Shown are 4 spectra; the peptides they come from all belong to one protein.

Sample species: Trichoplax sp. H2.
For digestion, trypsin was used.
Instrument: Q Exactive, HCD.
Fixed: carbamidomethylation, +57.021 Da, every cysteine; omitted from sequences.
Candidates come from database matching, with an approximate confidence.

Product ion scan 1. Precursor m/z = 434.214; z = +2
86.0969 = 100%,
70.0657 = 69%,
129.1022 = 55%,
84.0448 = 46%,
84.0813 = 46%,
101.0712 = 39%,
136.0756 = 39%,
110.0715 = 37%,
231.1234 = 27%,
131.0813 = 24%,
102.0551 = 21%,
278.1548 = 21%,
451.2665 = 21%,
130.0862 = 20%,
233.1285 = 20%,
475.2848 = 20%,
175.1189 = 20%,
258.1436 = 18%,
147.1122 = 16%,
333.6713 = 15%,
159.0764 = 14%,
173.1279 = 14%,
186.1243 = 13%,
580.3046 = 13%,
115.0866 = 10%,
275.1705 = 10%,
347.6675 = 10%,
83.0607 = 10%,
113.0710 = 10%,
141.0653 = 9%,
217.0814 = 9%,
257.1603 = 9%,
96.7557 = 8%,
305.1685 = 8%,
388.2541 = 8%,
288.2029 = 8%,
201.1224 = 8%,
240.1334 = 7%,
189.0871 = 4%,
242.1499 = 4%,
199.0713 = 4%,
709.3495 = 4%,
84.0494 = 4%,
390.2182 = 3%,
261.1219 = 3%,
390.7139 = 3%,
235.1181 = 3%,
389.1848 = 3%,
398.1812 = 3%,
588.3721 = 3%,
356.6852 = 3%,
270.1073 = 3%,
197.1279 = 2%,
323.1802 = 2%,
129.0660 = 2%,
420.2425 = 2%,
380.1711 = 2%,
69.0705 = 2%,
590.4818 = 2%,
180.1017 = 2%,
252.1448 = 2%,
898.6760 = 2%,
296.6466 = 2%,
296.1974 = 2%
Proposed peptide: ASEEYLR
Reliability: high, 98%
Fragment annotation:
84.0448 imm E-H2O
86.0969 imm L/I
102.0551 imm E
131.0813 a2
136.0756 imm Y
141.0653 b2-H2O
159.0764 b2
175.1189 y1
270.1073 b3-H2O
288.2029 y2
451.2665 y3
580.3046 y4
709.3495 y5

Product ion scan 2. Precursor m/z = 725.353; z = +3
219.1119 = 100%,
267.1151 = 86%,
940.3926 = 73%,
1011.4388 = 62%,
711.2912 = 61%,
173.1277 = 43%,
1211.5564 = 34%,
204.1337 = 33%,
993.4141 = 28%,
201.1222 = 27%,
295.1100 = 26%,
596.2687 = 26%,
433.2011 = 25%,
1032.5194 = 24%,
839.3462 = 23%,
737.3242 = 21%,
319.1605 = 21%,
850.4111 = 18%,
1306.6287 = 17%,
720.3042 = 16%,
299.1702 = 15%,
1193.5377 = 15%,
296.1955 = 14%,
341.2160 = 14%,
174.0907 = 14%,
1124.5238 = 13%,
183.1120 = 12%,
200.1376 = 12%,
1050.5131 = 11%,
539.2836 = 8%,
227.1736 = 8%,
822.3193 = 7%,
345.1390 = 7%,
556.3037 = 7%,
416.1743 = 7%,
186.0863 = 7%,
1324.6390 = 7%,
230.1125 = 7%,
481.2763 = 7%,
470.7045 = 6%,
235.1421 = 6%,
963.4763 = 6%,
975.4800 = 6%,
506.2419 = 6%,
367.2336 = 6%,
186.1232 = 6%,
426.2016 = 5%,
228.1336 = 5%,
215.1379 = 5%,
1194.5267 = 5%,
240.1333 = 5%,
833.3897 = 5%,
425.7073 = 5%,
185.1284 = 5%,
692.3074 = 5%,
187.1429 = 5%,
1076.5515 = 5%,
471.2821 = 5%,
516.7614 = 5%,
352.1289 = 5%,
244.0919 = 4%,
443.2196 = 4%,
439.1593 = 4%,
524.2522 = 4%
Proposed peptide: YMGSLANILSIATQDYNDGK
Reliability: high, 99%
Fragment annotation:
173.1277 int SL-CO
183.1120 int SL-H2O
185.1284 int LA
186.0863 int AN
186.1232 y2-H2O
200.1376 int NI-CO
201.1222 int SL
204.1337 y2
227.1736 int IL
228.1336 int NI
230.1125 int TQ
244.0919 int QD
267.1151 a2
295.1100 b2
299.1702 int LAN
319.1605 y3
341.2160 int NIL
345.1390 int TQD
352.1289 b3
416.1743 y4-NH3
433.2011 y4
439.1593 b4
470.7045 y8(2+)
596.2687 y5
711.2912 y6
720.3042 b7-NH3
737.3242 b7
822.3193 y7-NH3
833.3897 b8-NH3
839.3462 y7
850.4111 b8
940.3926 y8
993.4141 y9-H2O
1011.4388 y9
1032.5194 b10-H2O
1050.5131 b10
1124.5238 y10
1193.5377 y11-H2O
1194.5267 y11-NH3
1211.5564 y11
1306.6287 y12-H2O
1324.6390 y12

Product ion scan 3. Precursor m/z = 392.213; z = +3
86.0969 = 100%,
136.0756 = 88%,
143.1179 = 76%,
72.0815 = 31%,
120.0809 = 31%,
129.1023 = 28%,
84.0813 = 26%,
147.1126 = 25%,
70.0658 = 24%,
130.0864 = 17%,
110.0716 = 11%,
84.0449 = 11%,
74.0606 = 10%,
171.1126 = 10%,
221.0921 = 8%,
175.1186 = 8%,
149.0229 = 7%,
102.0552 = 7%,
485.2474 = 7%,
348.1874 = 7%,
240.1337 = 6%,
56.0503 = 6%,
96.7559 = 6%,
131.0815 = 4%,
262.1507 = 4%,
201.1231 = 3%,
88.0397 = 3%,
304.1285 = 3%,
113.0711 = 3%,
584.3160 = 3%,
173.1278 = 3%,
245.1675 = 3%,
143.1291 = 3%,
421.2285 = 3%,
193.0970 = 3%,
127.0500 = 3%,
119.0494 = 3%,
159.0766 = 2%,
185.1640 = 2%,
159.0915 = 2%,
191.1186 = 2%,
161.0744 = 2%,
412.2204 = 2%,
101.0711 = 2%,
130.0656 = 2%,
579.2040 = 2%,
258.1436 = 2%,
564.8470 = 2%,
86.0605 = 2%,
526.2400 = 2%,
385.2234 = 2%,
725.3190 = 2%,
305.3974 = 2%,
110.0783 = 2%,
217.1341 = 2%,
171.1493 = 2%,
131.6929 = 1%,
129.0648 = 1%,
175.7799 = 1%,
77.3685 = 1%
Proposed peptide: GLYGTVVHNSK
Reliability: high, 98%
Fragment annotation:
72.0815 imm V
74.0606 y1(2+)
84.0813 imm K-NH3
86.0969 imm L/I
110.0716 imm H
129.1023 y1-H2O
130.0864 y1-NH3
131.0815 int GT-CO
136.0756 imm Y
143.1179 a2
147.1126 y1
159.0766 int GT
171.1126 b2
173.1278 int TV-CO
193.0970 int YG-CO
201.1231 int TV
221.0921 int YG
240.1337 int GTV-H2O
258.1436 int GTV
348.1874 y3
412.2204 y8-H2O(2+)
421.2285 y8(2+)
485.2474 y4
584.3160 y5

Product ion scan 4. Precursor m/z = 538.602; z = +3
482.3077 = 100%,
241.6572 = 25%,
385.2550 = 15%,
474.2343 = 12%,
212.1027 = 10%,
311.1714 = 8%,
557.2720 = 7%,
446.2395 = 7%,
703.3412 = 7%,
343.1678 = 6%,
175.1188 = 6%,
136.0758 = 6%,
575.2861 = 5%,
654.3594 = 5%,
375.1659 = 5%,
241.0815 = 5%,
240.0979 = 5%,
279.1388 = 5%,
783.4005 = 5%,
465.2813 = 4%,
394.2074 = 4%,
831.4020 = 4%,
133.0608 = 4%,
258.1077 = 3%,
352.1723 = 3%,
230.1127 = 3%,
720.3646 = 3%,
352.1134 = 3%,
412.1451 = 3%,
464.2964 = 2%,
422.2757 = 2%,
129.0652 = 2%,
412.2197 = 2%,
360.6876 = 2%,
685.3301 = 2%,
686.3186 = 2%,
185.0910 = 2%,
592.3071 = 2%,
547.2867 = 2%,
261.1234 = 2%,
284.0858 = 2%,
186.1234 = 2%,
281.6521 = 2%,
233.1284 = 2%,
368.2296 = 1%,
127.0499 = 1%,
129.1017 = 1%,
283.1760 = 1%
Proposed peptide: YPNVTQQEGDPPIR
Reliability: high, 98%
Fragment annotation:
136.0758 imm Y
175.1188 y1
212.1027 int PN
230.1127 int TQ
233.1284 a2
240.0979 int QE-H2O
241.6572 y4(2+)
258.1077 int QE
261.1234 b2
311.1714 int PNV
368.2296 y3-NH3
375.1659 b3
385.2550 y3
412.2197 int PNVT
446.2395 a4
464.2964 y4-H2O
465.2813 y4-NH3
474.2343 b4
482.3077 y4
547.2867 a5
557.2720 b5-H2O
575.2861 b5
654.3594 y6
685.3301 b6-H2O
686.3186 b6-NH3
703.3412 b6
783.4005 y7
831.4020 b7

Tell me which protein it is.
Metallo-beta-lactamase domain-containing protein (TRIADDRAFT_37642, B3RTI2, Trichoplax adhaerens).

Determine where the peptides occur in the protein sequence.
YPNVTQQEGDPPIR (149-162), GLYGTVVHNSK (411-421), ASEEYLR (446-452), YMGSLANILSIATQDYNDGK (453-472).

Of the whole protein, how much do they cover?
52 of the 697 residues, or 7%.